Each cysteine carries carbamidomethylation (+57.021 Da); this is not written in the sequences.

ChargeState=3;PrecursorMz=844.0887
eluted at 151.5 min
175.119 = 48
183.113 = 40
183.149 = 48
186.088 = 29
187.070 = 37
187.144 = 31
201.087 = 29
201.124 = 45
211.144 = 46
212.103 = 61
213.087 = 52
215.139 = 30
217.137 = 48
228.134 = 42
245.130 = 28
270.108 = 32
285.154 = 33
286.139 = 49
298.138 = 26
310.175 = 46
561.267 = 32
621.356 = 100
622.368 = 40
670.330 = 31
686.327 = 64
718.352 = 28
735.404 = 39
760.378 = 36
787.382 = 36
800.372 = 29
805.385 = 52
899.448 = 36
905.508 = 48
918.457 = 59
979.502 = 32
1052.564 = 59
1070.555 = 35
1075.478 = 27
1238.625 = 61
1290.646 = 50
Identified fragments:
310.175  y2 +YK
621.356  y5 +PTL
735.404  y6 +N
905.508  y8 +GI
1052.564  y9 +F
1238.625  y11 +GE
805.385  b8
918.457  b9 +L
228.134  a3
285.154  internal-GIN
286.139  internal-VGE
Candidate: SPADGYTLLMGSVGEFGINPTLYK
How sure: 90%
Modifications: none
Chemical formula: C115H176N26O36S
Precursor mass error: -0.7 ppm
Bonds covered: 8 of 23
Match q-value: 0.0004
Precursor neutral mass: 2529.244 Da
Residues the ladder does not order: S1-L8, M10-V13, G14-E15, G17-I18, P20-L22, Y23-K24

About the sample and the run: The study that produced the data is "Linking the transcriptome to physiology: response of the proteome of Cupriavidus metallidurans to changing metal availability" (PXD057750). Organism(s): Cupriavidus metallidurans CH34. Conditions of this sample: medium: Tris-buffered mineral salt medium with sodium gluconate. Proteins were proteolysed with trypsin. Acquired on Orbitrap Exploris 480 with HCD.